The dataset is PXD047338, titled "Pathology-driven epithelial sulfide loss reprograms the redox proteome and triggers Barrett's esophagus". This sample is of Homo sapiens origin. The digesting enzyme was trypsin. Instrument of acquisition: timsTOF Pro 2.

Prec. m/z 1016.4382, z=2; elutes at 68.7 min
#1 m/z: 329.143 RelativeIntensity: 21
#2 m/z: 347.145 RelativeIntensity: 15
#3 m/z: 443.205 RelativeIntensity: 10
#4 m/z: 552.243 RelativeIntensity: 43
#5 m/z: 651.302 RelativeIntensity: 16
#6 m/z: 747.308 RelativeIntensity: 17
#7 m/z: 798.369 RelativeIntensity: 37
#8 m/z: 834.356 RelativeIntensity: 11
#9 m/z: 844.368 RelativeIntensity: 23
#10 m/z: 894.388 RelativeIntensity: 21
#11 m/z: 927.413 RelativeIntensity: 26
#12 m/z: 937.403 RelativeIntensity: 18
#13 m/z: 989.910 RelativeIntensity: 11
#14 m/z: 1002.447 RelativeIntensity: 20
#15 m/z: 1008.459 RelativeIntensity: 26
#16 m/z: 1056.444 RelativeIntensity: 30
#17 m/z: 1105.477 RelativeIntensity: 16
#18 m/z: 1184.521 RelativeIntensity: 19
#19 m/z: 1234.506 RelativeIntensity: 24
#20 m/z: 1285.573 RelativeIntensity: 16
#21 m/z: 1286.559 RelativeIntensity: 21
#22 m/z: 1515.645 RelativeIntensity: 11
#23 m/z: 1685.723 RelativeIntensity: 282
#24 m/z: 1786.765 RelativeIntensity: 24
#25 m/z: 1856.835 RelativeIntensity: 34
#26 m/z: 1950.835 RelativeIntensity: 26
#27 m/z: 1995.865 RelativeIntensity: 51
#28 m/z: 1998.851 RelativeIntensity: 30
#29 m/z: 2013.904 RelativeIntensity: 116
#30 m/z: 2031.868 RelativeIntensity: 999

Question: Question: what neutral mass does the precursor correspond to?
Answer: The value is 2030.862 Da, the product of (m/z − 1.00728) and 2.

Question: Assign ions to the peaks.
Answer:
m/z 552.243: y4
m/z 651.302: y5 +V
m/z 798.369: y6 +F
m/z 927.413: y7 +E
m/z 1056.444: y8 +E
m/z 1184.521: y9 +Q
m/z 1285.573: y10 +T
m/z 1685.723: y14
m/z 1786.765: y15 +T
m/z 937.403: y16(2+) +S
m/z 747.308: b8
m/z 1105.477: b11 +TQE
m/z 1234.506: b12 +E
m/z 834.356: y14-H2O(2+)
m/z 329.143: b4-H2O
m/z 2031.868: prec

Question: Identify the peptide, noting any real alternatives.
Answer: ASSTPSSETQEEFVDDFR
Confidence in the match: secure, 99%